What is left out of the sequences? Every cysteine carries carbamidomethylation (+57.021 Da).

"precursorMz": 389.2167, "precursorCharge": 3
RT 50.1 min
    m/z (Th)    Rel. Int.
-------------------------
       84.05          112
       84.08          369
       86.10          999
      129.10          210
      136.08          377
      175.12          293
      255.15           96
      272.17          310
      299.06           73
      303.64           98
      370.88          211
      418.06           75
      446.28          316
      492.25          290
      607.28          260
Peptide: KGFLLDGYPR (confidence 99%)
Modifications: none; Monoisotopic mass: 1164.6291 Da; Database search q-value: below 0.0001; Protein: Adenylate kinase (adk, Q8DS33); Position in protein: 80-89; Protein's organism: Streptococcus mutans; Neutral mass: 1164.628 Da; Order not shown by the fragments: K1-L4, G7-Y8
Identified fragments:
K-NH3 immonium	84.08
L/I immonium	86.10
Y immonium	136.08
y1	175.12
y2-NH3	255.15
y2	272.17
b4	446.28
y4	492.25
y5	607.28

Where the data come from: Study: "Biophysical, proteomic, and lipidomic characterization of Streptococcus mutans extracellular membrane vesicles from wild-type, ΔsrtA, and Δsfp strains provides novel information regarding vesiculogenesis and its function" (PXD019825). The sample was prepared from Streptococcus mutans serotype C. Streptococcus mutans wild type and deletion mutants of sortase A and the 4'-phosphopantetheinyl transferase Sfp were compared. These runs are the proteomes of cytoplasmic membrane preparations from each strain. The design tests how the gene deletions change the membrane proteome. Experimental condition: material: cytoplasmic membrane; medium: Terleckyj defined medium; genotype: srtA deletion. For digestion, trypsin was used. Spectrometer: Q Exactive HF.